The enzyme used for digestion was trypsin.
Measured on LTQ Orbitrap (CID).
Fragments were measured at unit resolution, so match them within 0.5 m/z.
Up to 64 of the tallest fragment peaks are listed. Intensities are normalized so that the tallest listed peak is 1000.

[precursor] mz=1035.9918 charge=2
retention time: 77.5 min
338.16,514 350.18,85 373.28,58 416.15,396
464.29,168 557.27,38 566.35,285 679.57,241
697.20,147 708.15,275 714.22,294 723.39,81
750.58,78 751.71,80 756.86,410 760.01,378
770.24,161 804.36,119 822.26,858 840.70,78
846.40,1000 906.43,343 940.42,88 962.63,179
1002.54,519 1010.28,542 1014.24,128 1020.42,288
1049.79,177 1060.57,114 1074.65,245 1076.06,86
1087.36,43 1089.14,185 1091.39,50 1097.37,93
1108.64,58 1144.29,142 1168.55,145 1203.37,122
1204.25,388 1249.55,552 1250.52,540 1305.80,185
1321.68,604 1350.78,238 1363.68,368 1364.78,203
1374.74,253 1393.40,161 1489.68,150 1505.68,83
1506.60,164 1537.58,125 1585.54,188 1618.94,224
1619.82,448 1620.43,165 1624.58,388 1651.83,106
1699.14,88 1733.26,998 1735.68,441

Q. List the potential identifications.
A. FIGENM[Oxidation]NPDGMVALLDYR
Chance of being right: 99%
Close rivals: none close

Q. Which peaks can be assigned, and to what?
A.
338.16 y2
566.35 y4
679.57 y5
708.15 b6
750.58 y6
804.36 b7-H2O
822.26 b7
962.63 y17 2+ or y8-H2O
1020.42 y9-NH3
1091.39 b10
1249.55 y11
1250.52 y11 iso1
1321.68 b12
1363.68 y12
1364.78 y12 iso1
1505.68 b14
1618.94 b15
1624.58 y14

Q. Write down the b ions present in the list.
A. b6, b7, b10, b12, b14 and b15.

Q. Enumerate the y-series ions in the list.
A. y2, y4, y5, y6, y11, y12 and y14.

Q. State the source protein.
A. Translationally-controlled tumor protein (TPT1, P13693), residues 135 to 152.